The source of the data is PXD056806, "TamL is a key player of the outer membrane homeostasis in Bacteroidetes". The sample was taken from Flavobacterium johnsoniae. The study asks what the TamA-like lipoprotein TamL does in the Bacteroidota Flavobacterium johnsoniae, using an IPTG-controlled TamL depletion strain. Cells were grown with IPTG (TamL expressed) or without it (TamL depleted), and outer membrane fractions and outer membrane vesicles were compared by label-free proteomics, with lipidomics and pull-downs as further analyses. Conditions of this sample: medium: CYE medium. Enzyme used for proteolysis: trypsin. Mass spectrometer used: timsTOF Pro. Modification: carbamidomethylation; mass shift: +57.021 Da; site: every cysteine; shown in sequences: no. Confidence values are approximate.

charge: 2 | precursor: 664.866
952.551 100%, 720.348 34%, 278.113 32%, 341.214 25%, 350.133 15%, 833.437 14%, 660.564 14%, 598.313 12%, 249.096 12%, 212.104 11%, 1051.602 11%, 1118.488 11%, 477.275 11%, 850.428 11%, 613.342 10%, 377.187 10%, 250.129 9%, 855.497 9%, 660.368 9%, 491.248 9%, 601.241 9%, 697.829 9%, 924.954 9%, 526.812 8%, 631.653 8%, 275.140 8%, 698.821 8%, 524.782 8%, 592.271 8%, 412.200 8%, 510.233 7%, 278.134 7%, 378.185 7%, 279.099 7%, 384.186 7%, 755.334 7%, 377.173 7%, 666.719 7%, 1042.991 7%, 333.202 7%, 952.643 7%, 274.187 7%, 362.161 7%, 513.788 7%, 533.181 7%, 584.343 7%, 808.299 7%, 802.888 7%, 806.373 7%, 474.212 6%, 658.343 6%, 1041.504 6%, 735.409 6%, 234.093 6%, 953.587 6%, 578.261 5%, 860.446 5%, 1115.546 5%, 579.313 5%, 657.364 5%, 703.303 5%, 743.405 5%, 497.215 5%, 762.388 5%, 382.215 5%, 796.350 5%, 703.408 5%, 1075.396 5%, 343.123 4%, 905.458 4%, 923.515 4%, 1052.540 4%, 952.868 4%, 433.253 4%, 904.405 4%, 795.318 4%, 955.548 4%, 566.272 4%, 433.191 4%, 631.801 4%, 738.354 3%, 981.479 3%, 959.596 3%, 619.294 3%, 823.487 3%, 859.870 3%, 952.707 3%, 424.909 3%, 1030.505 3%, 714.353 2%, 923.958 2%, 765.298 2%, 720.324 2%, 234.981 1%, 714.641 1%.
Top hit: NYVPINTSVPPK
Estimated confidence: 90%
Not ruled out: n/a
Chemical formula: C61H97N15O18 | Calculated monoisotopic mass: 1327.7136 Da | Explained intensity: 24% | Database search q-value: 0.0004 | Observed mass: 1327.717 Da
What each peak is: 952.551 y9+; 278.113 b2+; 341.214 y3+; 1051.602 y10+; 377.187 b3+; 855.497 y8+